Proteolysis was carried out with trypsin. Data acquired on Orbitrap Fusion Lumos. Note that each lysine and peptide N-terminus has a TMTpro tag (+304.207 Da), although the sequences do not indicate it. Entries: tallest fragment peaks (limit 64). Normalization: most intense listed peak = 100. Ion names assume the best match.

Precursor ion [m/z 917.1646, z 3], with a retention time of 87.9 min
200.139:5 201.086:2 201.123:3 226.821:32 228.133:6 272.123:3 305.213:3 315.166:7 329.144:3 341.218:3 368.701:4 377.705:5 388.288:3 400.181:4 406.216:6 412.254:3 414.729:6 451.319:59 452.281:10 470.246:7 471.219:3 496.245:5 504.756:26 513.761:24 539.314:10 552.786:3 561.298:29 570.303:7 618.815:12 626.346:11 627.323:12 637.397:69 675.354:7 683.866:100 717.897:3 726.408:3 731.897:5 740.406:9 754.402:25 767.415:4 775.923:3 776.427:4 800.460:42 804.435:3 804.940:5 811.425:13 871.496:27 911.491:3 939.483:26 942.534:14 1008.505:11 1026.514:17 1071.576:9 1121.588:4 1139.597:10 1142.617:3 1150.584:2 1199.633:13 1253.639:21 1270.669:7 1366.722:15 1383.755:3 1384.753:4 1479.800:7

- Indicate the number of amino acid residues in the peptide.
  Its length is 20 residues.

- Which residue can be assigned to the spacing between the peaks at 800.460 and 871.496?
  Subtraction gives 71.036, which matches the residue mass of alanine (A) (71.037).

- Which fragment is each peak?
  451.319 → y1 +K
637.397 → y2 +W
800.460 → y3 +Y
871.496 → y4 +A
942.534 → y5 +A
1071.576 → y6 +E
1142.617 → y7 +A
1199.633 → y8 +G
1270.669 → y9 +A
1383.755 → y10 +L
452.281 → b1 +F
539.314 → b2 +S
626.346 → b3 +S
754.402 → b4 +Q
811.425 → b5 +G
939.483 → b6 +Q
1026.514 → b7 +S
1139.597 → b8 +L
1253.639 → b9 +N
1366.722 → b10 +I
1479.800 → b11 +L
627.323 → y9-17^2+
683.866 → y10-17^2+
740.406 → y11-17^2+
1008.505 → b7-18
1121.588 → b8-18
726.408 → a4
911.491 → precursor-17^3+
200.139 → internal LN-28
201.086 → internal AE
201.123 → internal SL
228.133 → internal LN
272.123 → internal AEA
315.166 → internal SLN
329.144 → internal AGAE
341.218 → internal LNI
412.254 → internal NILA
305.213 → intact tag
1384.753 → y10 isotope

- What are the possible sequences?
  FSSQGQSLNILAGAEAAYWK (0.99)

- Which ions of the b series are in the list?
  b1, b2, b3, b4, b5, b6, b7, b8, b9, b10 and b11.

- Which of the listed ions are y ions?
  y1, y2, y3, y4, y5, y6, y7, y8, y9 and y10.